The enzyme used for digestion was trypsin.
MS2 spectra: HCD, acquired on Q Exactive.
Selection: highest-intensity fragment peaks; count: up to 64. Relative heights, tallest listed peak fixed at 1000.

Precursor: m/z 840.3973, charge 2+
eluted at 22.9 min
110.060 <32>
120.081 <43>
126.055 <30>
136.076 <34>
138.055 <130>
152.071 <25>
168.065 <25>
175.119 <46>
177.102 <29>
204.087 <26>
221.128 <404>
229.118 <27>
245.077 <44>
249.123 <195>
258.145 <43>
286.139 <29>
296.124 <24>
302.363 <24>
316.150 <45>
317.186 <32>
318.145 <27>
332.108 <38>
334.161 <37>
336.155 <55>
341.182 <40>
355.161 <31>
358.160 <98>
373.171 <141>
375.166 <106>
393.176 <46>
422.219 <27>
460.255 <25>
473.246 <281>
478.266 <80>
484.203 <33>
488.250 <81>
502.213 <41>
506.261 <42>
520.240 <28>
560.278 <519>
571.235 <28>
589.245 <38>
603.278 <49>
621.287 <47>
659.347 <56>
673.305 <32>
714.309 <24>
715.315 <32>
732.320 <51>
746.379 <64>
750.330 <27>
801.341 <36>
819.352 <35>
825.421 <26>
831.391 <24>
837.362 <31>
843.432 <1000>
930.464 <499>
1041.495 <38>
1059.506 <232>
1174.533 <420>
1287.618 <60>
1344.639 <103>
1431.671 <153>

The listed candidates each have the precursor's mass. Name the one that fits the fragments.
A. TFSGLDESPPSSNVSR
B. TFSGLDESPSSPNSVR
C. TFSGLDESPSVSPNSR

The answer is C. Ion types: b and y; matched: 17 for A, 18 for B and 20 for C.

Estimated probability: 99%
Fragment annotation: 175.119 (y1), 473.246 (y4), 560.278 (y5), 659.347 (y6), 746.379 (y7), 843.432 (y8), 422.219 (y8 2+), 930.464 (y9), 1059.506 (y10), 1174.533 (y11), 1287.618 (y12), 1344.639 (y13), 1431.671 (y14), 249.123 (b2), 336.155 (b3), 393.176 (b4), 506.261 (b5), 621.287 (b6), 750.330 (b7), 837.362 (b8), 825.421 (y8-H2O), 1041.495 (y10-H2O), 318.145 (b3-H2O), 375.166 (b4-H2O), 488.250 (b5-H2O), 603.278 (b6-H2O), 732.320 (b7-H2O), 819.352 (b8-H2O), 221.128 (a2), 478.266 (a5), 831.391 (precursor-H2O 2+), 229.118 (int. LD), 245.077 (int. DE), 258.145 (int. SGL), 286.139 (int. GLD), 332.108 (int. DES), 358.160 (int. LDE), 373.171 (int. SGLD), 120.081 (F immonium)